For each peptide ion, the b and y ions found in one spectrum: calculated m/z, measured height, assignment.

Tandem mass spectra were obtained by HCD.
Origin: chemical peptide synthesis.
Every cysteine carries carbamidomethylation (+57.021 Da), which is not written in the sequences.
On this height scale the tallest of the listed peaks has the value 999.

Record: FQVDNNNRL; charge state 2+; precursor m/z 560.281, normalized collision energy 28
132.102	20	y1
276.134	539	b2
375.203	50	b3
402.246	30	y3
422.717	10	y7(2+)
486.746	30	y8(2+)
490.230	10	b4
494.733	10	b8(2+)
516.289	50	y4
630.332	160	y5
745.359	460	y6
844.427	999	y7
972.486	30	y8

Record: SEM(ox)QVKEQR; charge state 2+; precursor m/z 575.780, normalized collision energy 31
175.119	309	y1
217.082	338	b2
303.178	691	y2
364.117	250	b3
432.220	470	y3
467.742	852	y7(2+)
492.176	220	b4
532.264	250	y8(2+)
560.315	999	y4
591.244	73	b5
659.383	500	y5
787.442	485	y6
848.382	88	b7
934.477	73	y7

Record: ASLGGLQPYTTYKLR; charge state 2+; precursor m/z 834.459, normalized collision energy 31
159.076	20	b2
175.119	40	y1
288.203	30	y2
329.182	20	b4
386.203	60	b5
416.298	30	y3
499.287	80	b6
521.290	60	y8(2+)
579.361	30	y4
627.346	50	b7
670.372	20	y11(2+)
680.409	40	y5
690.862	10	b13(2+)
698.883	40	y12(2+)
755.425	40	y13(2+)
781.457	60	y6
798.941	10	y14(2+)
944.520	40	y7
1041.573	999	y8
1169.631	220	y9
1282.715	30	y10
1339.737	40	y11
1396.758	70	y12

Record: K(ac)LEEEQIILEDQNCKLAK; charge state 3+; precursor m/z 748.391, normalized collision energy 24
147.113	20	y1
284.197	180	b2
413.239	60	b3
513.279	20	b8(2+)
609.811	30	y10(2+)
666.353	20	y11(2+)
786.924	50	y13(2+)
799.383	30	b6
851.446	80	y14(2+)
912.467	80	b7
915.967	190	y15(2+)
976.488	30	y8
980.488	999	y16(2+)
1037.030	150	y17(2+)
1105.531	80	y9
1218.615	80	y10
1331.699	20	y11

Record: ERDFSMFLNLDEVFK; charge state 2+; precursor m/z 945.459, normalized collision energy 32
147.113	380	y1
286.151	70	b2
294.181	999	y2
393.250	280	y3
401.178	110	b3
457.197	20	b7(2+)
513.739	40	b8(2+)
522.292	300	y4
548.246	70	b4
570.761	110	b9(2+)
627.303	110	b10(2+)
635.278	70	b5
637.319	140	y5
684.816	120	b11(2+)
749.338	100	b12(2+)
750.403	70	y6
766.319	240	b6
798.872	20	b13(2+)
864.446	150	y7
880.937	140	y14(2+)
913.387	360	b7
977.530	80	y8
1026.471	400	b8
1124.599	70	y9
1140.514	350	b9
1253.598	130	b10
1255.639	40	y10
1342.671	20	y11
1368.625	400	b11
1489.740	20	y12
1497.668	420	b12
1596.736	190	b13
1743.805	40	b14

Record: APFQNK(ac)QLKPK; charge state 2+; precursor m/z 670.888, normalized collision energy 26
147.113	60	y1
169.097	130	b2
244.166	999	y2
316.166	60	b3
372.261	190	y3
444.224	90	b4
485.345	40	y4
513.309	80	y8(2+)
558.267	60	b5
586.843	440	y9(2+)
597.835	70	b10(2+)
613.403	60	y5
635.369	729	y10(2+)
728.373	90	b6
783.509	90	y6
856.431	120	b7
897.552	200	y7
969.515	240	b8
1025.610	180	y8
1097.610	460	b9
1172.679	230	y9